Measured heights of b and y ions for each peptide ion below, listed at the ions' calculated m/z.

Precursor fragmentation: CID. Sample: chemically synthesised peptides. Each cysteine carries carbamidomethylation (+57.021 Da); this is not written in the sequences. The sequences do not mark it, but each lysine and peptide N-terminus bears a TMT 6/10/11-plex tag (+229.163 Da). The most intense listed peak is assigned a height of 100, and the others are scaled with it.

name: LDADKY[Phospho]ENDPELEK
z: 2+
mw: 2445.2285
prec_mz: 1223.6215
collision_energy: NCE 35
mz: [844.498, 1602.745, 994.985, 644.345, 618.402, 901.953, 959.525, 458.281, 1802.898, 376.276, 1052.498, 1073.568, 1988.962, 505.318, 1001.603, 1035.987, 1373.675, 1487.718, 1202.610, 1445.640, 1828.841, 687.341, 971.466, 1244.633, 1941.925]
relInt: [100, 61, 14, 11, 9, 8, 7, 6, 6, 4, 4, 4, 4, 3, 3, 3, 3, 3, 2, 2, 2, 1, 1, 1, 1]
label: ["y5", "b9", "y12²⁺", "b4", "y3", "y10²⁺", "y6", "b2", "y10", "y1", "y13²⁺", "y7", "y12", "y2", "b5", "b13²⁺", "b7", "b8", "y8", "y9", "b11", "b7²⁺", "b12²⁺", "b6", "b12"]

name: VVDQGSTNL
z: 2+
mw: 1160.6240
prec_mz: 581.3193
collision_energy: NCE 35
mz: [916.494, 815.446, 428.307, 543.334, 246.145, 671.393, 347.193, 734.332, 728.414, 434.225, 491.246, 619.305, 1030.537, 329.239, 833.400]
relInt: [100, 95, 59, 54, 35, 35, 27, 27, 24, 22, 22, 16, 16, 8, 8]
label: ["b7", "b6", "b2", "b3", "y2", "b4", "y3", "y7", "b5", "y4", "y5", "y6", "b8", "b1", "y8"]

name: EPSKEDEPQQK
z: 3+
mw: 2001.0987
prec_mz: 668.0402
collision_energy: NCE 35
mz: [572.816, 637.337, 858.488, 822.454, 729.446, 359.213, 730.411, 749.893, 504.334, 515.303, 632.393, 376.276, 813.922, 973.515, 365.226, 1144.625, 450.781, 487.261, 685.864, 1273.668, 456.266, 551.783, 543.298, 773.927, 1029.598, 1102.558]
relInt: [100, 47, 33, 30, 24, 16, 10, 10, 9, 9, 9, 8, 5, 5, 4, 4, 3, 3, 3, 3, 2, 2, 1, 1, 1, 1]
label: ["b6²⁺", "b7²⁺", "y5", "y10²⁺", "y4", "b1", "y8²⁺", "b9²⁺", "y2", "b5²⁺", "y3", "y1", "b10²⁺", "y6", "y4²⁺", "b6", "b4²⁺", "y6²⁺", "b8²⁺", "b7", "b2", "y7²⁺", "b3", "y9²⁺", "b5", "y7"]

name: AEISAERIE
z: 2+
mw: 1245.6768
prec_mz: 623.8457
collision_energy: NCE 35
mz: [493.777, 550.319, 830.446, 430.250, 417.246, 817.441, 701.403, 543.334, 704.357, 946.484, 630.366, 301.207, 273.648, 546.288, 617.325, 261.145, 473.746, 986.547]
relInt: [100, 48, 42, 38, 31, 31, 29, 26, 19, 16, 13, 11, 6, 6, 5, 4, 2, 1]
label: ["b7²⁺", "b8²⁺", "b6", "b2", "y3", "y7", "b5", "b3", "y6", "y8", "b4", "b1", "y4²⁺", "y4", "y5", "y2", "y8²⁺", "b7"]